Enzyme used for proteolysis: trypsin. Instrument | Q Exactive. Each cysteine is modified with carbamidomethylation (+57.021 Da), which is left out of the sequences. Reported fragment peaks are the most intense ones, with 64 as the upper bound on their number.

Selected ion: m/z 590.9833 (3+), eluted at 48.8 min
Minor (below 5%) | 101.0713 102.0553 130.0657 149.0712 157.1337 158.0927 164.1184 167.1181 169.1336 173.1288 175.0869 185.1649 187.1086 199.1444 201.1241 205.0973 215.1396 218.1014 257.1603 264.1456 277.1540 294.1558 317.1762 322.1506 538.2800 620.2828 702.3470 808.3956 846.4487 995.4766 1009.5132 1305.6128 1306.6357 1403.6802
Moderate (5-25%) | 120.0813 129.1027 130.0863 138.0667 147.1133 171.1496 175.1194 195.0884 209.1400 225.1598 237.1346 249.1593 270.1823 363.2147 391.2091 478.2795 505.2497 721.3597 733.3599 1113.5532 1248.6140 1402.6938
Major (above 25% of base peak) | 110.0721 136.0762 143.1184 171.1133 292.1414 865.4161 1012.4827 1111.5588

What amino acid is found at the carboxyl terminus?
Arginine, symbol R.

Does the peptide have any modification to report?
No, there is none to report.

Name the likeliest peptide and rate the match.
#1 VAVVPGHVFGSGGEGFVR [99%]

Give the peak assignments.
[(175.1194, "y1+ +R"), (478.2795, "y4+ +GFV"), (721.3597, "y7+ +GGE"), (808.3956, "y8+ +S"), (865.4161, "y9+ +G"), (1012.4827, "y10+ +F"), (1111.5588, "y11+ +V"), (1248.6140, "y12+ +H"), (1402.6938, "y14+ +PG"), (171.1133, "b2+ +VA"), (270.1823, "b3+ +V"), (158.0927, "y1-NH3+"), (257.1603, "y2-NH3+"), (143.1184, "a2+"), (171.1496, "internal VV-CO"), (195.0884, "internal GH"), (199.1444, "internal VV"), (205.0973, "internal FG"), (209.1400, "internal HV-CO"), (237.1346, "internal HV"), (292.1414, "internal PGH"), (294.1558, "internal GHV"), (391.2091, "internal VPGH"), (538.2800, "internal PGHVF"), (102.0553, "immonium E"), (110.0721, "immonium H"), (120.0813, "immonium F")]

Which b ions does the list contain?
b2 and b3.

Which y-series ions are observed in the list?
y1, y4, y7, y8, y9, y10, y11, y12 and y14.

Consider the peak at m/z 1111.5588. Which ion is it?
Peak m/z 1111.5588 -> y11+: the last 11 residues (VFGSGGEGFVR), charge 1+.